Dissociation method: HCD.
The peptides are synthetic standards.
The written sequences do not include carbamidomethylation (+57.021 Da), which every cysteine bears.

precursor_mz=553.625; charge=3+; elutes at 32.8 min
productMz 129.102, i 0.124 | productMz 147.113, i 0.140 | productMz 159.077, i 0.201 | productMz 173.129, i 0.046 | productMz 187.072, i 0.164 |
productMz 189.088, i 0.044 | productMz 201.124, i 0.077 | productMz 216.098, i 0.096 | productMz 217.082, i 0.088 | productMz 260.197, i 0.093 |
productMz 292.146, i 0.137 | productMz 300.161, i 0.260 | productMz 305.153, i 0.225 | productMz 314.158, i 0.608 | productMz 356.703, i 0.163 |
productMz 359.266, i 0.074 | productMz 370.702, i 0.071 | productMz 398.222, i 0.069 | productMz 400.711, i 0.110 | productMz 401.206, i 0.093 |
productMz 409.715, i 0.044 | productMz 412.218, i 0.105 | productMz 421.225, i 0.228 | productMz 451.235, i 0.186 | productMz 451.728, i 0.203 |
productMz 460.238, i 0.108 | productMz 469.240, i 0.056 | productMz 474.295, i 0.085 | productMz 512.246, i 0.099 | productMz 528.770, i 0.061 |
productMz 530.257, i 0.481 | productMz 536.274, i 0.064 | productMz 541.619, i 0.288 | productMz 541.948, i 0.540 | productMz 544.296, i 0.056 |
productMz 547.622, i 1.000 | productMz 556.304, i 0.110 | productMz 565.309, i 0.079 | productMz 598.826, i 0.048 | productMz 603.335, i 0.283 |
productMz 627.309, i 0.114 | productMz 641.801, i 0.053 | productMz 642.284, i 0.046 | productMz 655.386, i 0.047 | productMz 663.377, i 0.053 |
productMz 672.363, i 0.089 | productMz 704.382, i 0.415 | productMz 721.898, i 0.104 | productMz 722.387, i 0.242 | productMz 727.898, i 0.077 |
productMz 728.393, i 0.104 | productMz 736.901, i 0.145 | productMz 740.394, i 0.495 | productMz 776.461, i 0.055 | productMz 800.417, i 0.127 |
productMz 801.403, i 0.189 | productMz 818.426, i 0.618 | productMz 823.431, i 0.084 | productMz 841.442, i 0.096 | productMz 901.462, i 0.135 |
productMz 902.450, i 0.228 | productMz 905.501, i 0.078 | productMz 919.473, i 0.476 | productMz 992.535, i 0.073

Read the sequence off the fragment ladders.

The precursor m/z of 553.625 at charge 3+ translates to a neutral mass of 1657.853 Da.

The y series is read from the C-terminus and starts from water plus a proton (19.018):
y1 147.113: +128.095 = K
y2 260.197: +113.084 = L/I
y3 359.266: +99.069 = V
y4 474.295: +115.029 = D
y5 603.335: +129.040 = E
y6 704.382: +101.047 = T
y7 818.426: +114.044 = N
y8 919.473: +101.047 = T
MH+ exceeds the last y ion by 739.39, corresponding to unidentified residues

Reading the b ions from the N-terminus, with a proton (1.007) as the start:
b 187.072: +186.065 = a gap, perhaps W, or A + D, or E + G
b 530.257: +343.185 = unidentified residues
b 627.309: +97.052 = P
b 740.394: +113.085 = L/I
b 841.442: +101.048 = T

Result: [186.065][343.185]PLTNTEDVLK, incomplete where a mass is shown. Read L as L or I.

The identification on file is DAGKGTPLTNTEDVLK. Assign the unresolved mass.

186.065: DA, 186.064 by calculation
343.185: GKGT, 343.186 by calculation
Total: 1657.852 Da calculated, 1657.853 Da from the precursor.

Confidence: 99%
Labelled peaks: precursor-H2O(3+) (547.622), y7 (818.426), b7(2+) (314.158), b8 (740.394), b6 (530.257), y8 (919.473), y6 (704.382), y5 (603.335), b8-H2O (722.387), y8-NH3 (902.450), b9(2+) (421.225), b7-H2O(2+) (305.153), y8-NH3(2+) (451.728), a2 (159.077), y7-NH3 (801.403), y8-H2O(2+) (451.235), b2 (187.072), y14(2+) (736.901), y1 (147.113), y8-H2O (901.462), y7-H2O (800.417), y1-H2O (129.102), b7 (627.309), y7-H2O(2+) (400.711), y10-H2O(2+) (556.304), y8(2+) (460.238), b9-H2O(2+) (412.218), y14-NH3(2+) (728.393), b6-H2O (512.246), b9 (841.442), a3 (216.098), y7-NH3(2+) (401.206), y2 (260.197), y4 (474.295), b9-H2O (823.431), y10(2+) (565.309), y14-H2O(2+) (727.898), y3 (359.266), b8(2+) (370.702), b11(2+) (528.770), b10-H2O(2+) (469.240), b13-H2O(2+) (641.801), y7(2+) (409.715)